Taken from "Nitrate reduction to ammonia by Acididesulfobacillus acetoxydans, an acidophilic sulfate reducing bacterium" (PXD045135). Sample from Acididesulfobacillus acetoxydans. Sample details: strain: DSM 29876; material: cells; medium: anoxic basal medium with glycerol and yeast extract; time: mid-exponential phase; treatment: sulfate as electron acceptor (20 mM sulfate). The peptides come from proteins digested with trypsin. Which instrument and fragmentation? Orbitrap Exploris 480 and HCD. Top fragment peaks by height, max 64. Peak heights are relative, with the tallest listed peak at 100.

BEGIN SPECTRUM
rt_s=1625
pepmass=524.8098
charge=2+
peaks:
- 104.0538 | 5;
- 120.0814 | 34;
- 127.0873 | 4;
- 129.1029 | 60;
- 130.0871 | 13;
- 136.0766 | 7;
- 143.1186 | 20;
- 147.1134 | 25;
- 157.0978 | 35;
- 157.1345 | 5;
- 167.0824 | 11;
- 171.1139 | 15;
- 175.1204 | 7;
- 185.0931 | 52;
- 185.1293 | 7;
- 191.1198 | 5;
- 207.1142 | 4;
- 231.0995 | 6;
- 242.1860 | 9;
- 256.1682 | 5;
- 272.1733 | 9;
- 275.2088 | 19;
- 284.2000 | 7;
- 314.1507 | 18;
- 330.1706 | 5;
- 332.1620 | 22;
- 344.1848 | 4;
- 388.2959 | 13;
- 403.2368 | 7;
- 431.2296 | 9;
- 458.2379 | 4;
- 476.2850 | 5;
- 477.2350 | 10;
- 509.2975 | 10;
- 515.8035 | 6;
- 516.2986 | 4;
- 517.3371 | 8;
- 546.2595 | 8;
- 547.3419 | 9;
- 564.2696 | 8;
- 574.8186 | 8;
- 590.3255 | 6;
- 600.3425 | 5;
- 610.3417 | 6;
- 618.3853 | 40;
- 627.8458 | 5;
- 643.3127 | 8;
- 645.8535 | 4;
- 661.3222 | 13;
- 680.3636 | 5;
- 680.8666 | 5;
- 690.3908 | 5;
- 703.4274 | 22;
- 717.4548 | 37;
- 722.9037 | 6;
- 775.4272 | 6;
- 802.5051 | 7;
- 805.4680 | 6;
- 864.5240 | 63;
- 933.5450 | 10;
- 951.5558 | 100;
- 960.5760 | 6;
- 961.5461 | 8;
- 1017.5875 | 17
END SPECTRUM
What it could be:
1. PSFVTEIKK (99%)
PTMs: none | Calculated mass: 1047.5964 Da | Mass error: +8.2 ppm | From protein: Sulfite reductase (NADPH) (DEACI_0668, A0A8S0W6P1) | Location: 18-26 | Protein's organism: Acididesulfobacillus acetoxydans | Neutral mass: 1047.605 Da | Specificity: one end was not made by the enzyme
What each peak is:
147.1134: y1
275.2088: y2
388.2959: y3
517.3371: y4
618.3853: y5
717.4548: y6
864.5240: y7
951.5558: y8
476.2850: y8 2+
185.0931: b2
332.1620: b3
431.2296: b4
661.3222: b6
129.1029: y1-H2O
130.0871: y1-NH3
933.5450: y8-H2O
167.0824: b2-H2O
314.1507: b3-H2O
643.3127: b6-H2O
157.0978: a2
403.2368: a4
515.8035: prec-H2O 2+
516.2986: prec-NH3 2+
231.0995: internal TE
242.1860: internal IK
330.1706: internal VTE
344.1848: internal TEI
477.2350: internal FVTE
120.0814: imm. F